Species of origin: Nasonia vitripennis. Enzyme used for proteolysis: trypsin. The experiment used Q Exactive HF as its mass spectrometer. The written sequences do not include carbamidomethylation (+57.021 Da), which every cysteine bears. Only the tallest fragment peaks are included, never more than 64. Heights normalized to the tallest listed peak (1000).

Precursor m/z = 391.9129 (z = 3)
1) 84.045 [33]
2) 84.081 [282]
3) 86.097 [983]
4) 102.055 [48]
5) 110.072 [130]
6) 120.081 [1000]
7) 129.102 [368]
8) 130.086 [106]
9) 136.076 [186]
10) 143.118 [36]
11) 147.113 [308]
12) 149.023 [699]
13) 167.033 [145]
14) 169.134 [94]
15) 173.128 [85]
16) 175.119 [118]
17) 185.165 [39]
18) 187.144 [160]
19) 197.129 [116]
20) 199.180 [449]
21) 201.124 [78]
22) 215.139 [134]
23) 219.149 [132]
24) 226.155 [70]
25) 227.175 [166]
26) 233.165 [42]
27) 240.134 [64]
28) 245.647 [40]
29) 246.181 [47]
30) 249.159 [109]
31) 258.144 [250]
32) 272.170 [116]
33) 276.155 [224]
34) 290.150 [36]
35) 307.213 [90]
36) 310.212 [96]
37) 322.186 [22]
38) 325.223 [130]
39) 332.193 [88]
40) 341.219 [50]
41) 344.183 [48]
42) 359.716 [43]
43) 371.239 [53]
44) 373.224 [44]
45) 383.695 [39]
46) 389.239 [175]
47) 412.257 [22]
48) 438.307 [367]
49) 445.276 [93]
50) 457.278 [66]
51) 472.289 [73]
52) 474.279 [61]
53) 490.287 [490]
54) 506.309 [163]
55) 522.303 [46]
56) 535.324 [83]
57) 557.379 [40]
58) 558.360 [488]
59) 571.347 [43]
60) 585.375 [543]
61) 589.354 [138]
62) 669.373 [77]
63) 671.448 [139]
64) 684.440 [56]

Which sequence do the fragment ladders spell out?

The precursor ion at m/z 391.9129 carries charge 3+, so its neutral mass is 1172.717 Da.

y ions, from the C-terminus, starting at water plus a proton (19.018):
y1 147.113: +128.095 = K
y2 276.155: +129.042 = E
y3 389.239: +113.084 = L/I
y4 490.287: +101.048 = T
y5 589.354: +99.067 = V
From the end of the y ladder to the whole peptide (MH+): 584.37 = an open gap

b series | from N-terminus | start H+ (1.007):
b2 226.155: +225.148 = maybe K + P; order not shown
b3 325.223: +99.068 = V
b4 438.307: +113.084 = L/I
b5 585.375: +147.068 = F
b6 684.440: +99.065 = V

What the steps support is {225.148}VLFVTLEK; they leave the rest open. I and L are not distinguished.

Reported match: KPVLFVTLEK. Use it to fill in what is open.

- KP: calculated 225.148, observed 225.148
The peptide's calculated mass is 1172.717 Da.

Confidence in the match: very strong
Explained peaks: 84.045 imm E-H2O; 84.081 imm K-NH3; 86.097 imm L/I; 102.055 imm E; 120.081 imm F; 129.102 y1-H2O; 130.086 y1-NH3; 147.113 y1; 169.134 PV-CO internal; 173.128 VT-CO internal; 187.144 TL-CO internal; 197.129 PV internal; 201.124 VT internal; 215.139 TL internal; 226.155 b2; 245.647 y4 2+; 258.144 y2-H2O; 276.155 y2; 307.213 b3-H2O; 310.212 PVL internal; 325.223 b3; 344.183 TLE internal; 389.239 y3; 438.307 b4; 457.278 PVLF internal; 490.287 y4; 557.379 a5; 571.347 y5-H2O; 585.375 b5; 589.354 y5; 684.440 b6
Likely interfering peptide: LLLLNAK [z=2] - 227.175 b2; 332.193 y3; 445.276 y4; 558.360 y5; 671.448 y6